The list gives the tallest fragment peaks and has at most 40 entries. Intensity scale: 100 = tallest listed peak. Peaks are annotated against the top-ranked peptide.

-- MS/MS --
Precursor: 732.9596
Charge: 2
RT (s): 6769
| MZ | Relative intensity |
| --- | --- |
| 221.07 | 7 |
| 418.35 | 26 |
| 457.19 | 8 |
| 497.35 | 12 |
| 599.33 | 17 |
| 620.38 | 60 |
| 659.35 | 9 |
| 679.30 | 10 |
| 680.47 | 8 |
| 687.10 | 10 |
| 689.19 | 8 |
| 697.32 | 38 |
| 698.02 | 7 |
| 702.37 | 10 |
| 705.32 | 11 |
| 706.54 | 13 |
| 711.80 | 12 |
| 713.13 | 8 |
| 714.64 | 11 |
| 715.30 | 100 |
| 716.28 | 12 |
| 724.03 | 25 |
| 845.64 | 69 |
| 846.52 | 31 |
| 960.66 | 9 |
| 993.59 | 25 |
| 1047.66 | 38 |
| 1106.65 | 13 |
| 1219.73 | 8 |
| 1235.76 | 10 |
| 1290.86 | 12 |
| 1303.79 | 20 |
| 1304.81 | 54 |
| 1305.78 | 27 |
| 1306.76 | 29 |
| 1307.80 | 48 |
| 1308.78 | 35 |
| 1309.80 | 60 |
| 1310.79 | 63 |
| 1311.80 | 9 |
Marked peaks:
845.64	y7
960.66	y8 +D
1047.66	y9 +S
418.35	b1 +[+304.2071]-L
620.38	b3 +SD
993.59	b6 +LLF
1106.65	b7 +I
1219.73	b8 +L
1290.86	b9 +A
724.03	precursor-H2O 2+
What it could be:
#1 [+304.2071]-LSDLLFILAR, probability 0.99
Modified residues: a TMTpro tag on the N-terminus | Formula: C63[13C]7H118N14[15N]2O17 | Calculated mass: 1463.9036 Da | Precursor error: +0.7 ppm | Share of listed intensity explained: 29% | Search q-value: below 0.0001 | From protein: Corrinoid adenosyltransferase (KY5_5498c, A0A291QG72) | Taxon: Streptomyces formicae | Measured neutral mass: 1463.905 Da

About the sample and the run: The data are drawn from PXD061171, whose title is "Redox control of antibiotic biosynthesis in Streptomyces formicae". The origin of the sample is Streptomyces formicae. The sample: material: whole-cell biomass; medium: SFM agar; time: 5 days growth. The proteins were cleaved with trypsin. Instrument = Orbitrap Eclipse; fragmentation = CID. Low-resolution MS/MS; allow 0.5 m/z on fragment masses.